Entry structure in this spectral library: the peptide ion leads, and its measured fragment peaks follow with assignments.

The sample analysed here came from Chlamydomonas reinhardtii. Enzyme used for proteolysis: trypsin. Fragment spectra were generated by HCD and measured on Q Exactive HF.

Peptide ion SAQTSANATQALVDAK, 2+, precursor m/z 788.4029
101.071 (Intensität 100.00) [immonium Q]; 117.055 (Intensität 16.55)
120.081 (Intensität 23.72); 125.111 (Intensität 12.41)
127.039 (Intensität 30.82); 129.103 (Intensität 22.48) [y1-H2O]
131.082 (Intensität 51.26) [a2]; 145.049 (Intensität 78.10)
147.102 (Intensität 47.48); 147.113 (Intensität 20.91) [y1]
159.077 (Intensität 49.28) [b2]; 163.061 (Intensität 34.60)
171.076 (Intensität 15.07); 175.119 (Intensität 89.79)
183.066 (Intensität 21.65); 201.076 (Intensität 25.40)
212.103 (Intensität 42.42); 213.088 (Intensität 18.68)
218.151 (Intensität 64.16) [y2]; 219.086 (Intensität 23.49)
227.153 (Intensität 14.82); 230.115 (Intensität 38.31)
244.166 (Intensität 69.78); 255.123 (Intensität 24.69)
272.173 (Intensität 17.66); 287.136 (Intensität 25.85) [b3]
300.086 (Intensität 20.95); 307.778 (Intensität 15.38)
323.134 (Intensität 14.75); 325.113 (Intensität 21.79)
333.178 (Intensität 43.79) [y3]; 347.172 (Intensität 16.23)
371.174 (Intensität 21.80); 384.260 (Intensität 20.85)
388.182 (Intensität 24.33) [b4]; 426.273 (Intensität 14.17)
432.247 (Intensität 26.55) [y4]; 448.227 (Intensität 19.76)
486.233 (Intensität 17.83); 491.219 (Intensität 16.41)
502.278 (Intensität 28.84); 545.335 (Intensität 31.72) [y5]
616.368 (Intensität 38.24) [y6]; 764.360 (Intensität 23.76)
771.464 (Intensität 21.79); 772.441 (Intensität 19.78)
845.476 (Intensität 33.07) [y8]; 916.517 (Intensität 16.81) [y9]
952.992 (Intensität 17.59); 1030.558 (Intensität 41.70) [y10]
1101.590 (Intensität 20.89) [y11]; 1136.160 (Intensität 15.62)
1188.634 (Intensität 30.76) [y12]; 1189.614 (Intensität 19.05)
1221.827 (Intensität 19.20); 1289.659 (Intensität 38.62)
1499.435 (Intensität 16.16)
Estimated probability: 99%

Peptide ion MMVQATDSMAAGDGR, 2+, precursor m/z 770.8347
102.390 (Intensität 11.23); 104.054 (Intensität 16.93) [immonium M]
110.072 (Intensität 35.09); 136.076 (Intensität 12.72)
145.050 (Intensität 25.40); 147.102 (Intensität 45.11)
175.119 (Intensität 62.80) [y1]; 185.128 (Intensität 16.17)
187.090 (Intensität 47.89); 190.072 (Intensität 15.42)
214.119 (Intensität 32.49); 224.358 (Intensität 24.51)
228.134 (Intensität 66.05); 231.098 (Intensität 31.00)
232.141 (Intensität 74.40) [y2]; 235.094 (Intensität 89.75) [a2]
239.096 (Intensität 23.74); 248.115 (Intensität 16.56)
263.089 (Intensität 100.00) [b2]; 266.126 (Intensität 22.75)
272.125 (Intensität 33.98); 285.156 (Intensität 23.48)
299.172 (Intensität 17.31) [int. VQA]; 311.172 (Intensität 23.26)
313.223 (Intensität 15.72); 325.151 (Intensität 12.06)
327.204 (Intensität 22.94); 332.146 (Intensität 34.85)
341.219 (Intensität 32.09); 343.162 (Intensität 24.53)
359.205 (Intensität 14.01); 362.158 (Intensität 16.32) [b3]
383.191 (Intensität 13.62); 404.191 (Intensität 13.79) [y4]
412.293 (Intensität 15.52); 424.256 (Intensität 25.75)
442.266 (Intensität 26.61); 513.337 (Intensität 14.65)
523.327 (Intensität 22.80); 541.337 (Intensität 16.24)
546.265 (Intensität 20.83) [y6]; 677.300 (Intensität 13.12) [y7]
706.387 (Intensität 12.50); 761.908 (Intensität 36.56)
764.340 (Intensität 31.22) [y8]; 765.334 (Intensität 12.63)
832.430 (Intensität 14.49); 879.359 (Intensität 17.12) [y9]
903.461 (Intensität 13.72); 974.506 (Intensität 17.78)
980.404 (Intensität 44.71) [y10]; 1039.554 (Intensität 12.91)
1045.528 (Intensität 14.63); 1051.446 (Intensität 55.16) [y11]
1086.553 (Intensität 16.50); 1111.643 (Intensität 12.56)
1116.563 (Intensität 12.80); 1162.482 (Intensität 17.00) [y12-NH3]
1179.503 (Intensität 31.69) [y12]; 1180.481 (Intensität 12.39)
1182.634 (Intensität 16.40); 1186.607 (Intensität 13.98)
1276.575 (Intensität 19.19); 1368.729 (Intensität 11.66)
Estimated probability: 99%

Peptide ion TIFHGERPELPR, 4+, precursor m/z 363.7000
101.071 (Intensität 9.00); 102.092 (Intensität 3.24)
110.072 (Intensität 41.82) [immonium H]; 112.087 (Intensität 2.67) [immonium R-NH3]
120.081 (Intensität 35.67) [immonium F]; 129.102 (Intensität 5.57)
135.080 (Intensität 3.19); 136.076 (Intensität 14.78)
142.122 (Intensität 4.96); 143.118 (Intensität 5.63)
145.086 (Intensität 2.66); 147.102 (Intensität 4.31)
147.112 (Intensität 3.45); 158.092 (Intensität 2.67) [y1-NH3]
166.061 (Intensität 8.32); 169.133 (Intensität 11.21)
171.113 (Intensität 3.91); 175.119 (Intensität 14.43) [y1]
183.149 (Intensität 4.13); 185.165 (Intensität 6.24)
187.144 (Intensität 49.27) [a2]; 199.181 (Intensität 5.36)
201.087 (Intensität 2.83); 202.108 (Intensität 6.00)
212.118 (Intensität 4.26); 226.154 (Intensität 3.24)
233.165 (Intensität 9.99); 244.167 (Intensität 3.71)
255.146 (Intensität 7.24) [y2-NH3]; 257.140 (Intensität 8.67) [int. FH-CO]
268.108 (Intensität 9.65); 272.172 (Intensität 9.34) [y2]
285.135 (Intensität 17.86) [int. FH]; 288.202 (Intensität 6.54)
296.136 (Intensität 7.32); 301.188 (Intensität 4.68)
307.187 (Intensität 7.19); 331.210 (Intensität 4.14)
358.210 (Intensität 10.63); 384.230 (Intensität 8.92) [y6^2+]
385.255 (Intensität 12.27) [y3]; 398.220 (Intensität 2.89) [int. IFH]
401.540 (Intensität 11.25); 409.218 (Intensität 8.28)
413.220 (Intensität 8.83) [y10^3+]; 413.554 (Intensität 12.22) [y10^3+ isotope]
444.291 (Intensität 4.44); 446.240 (Intensität 3.11)
471.294 (Intensität 6.95); 477.261 (Intensität 100.00) [y8^2+]
500.284 (Intensität 5.47); 516.304 (Intensität 7.94)
522.304 (Intensität 3.42); 537.279 (Intensität 6.75) [y9-NH3^2+]
545.792 (Intensität 45.65) [y9^2+]; 557.377 (Intensität 5.08)
569.268 (Intensität 4.54); 611.353 (Intensität 14.03) [y5]
613.366 (Intensität 6.48); 615.367 (Intensität 2.70)
619.327 (Intensität 12.51) [y10^2+]; 628.414 (Intensität 4.32)
936.486 (Intensität 3.05) [y8-NH3]; 1471.152 (Intensität 2.71)
Estimated probability: 99%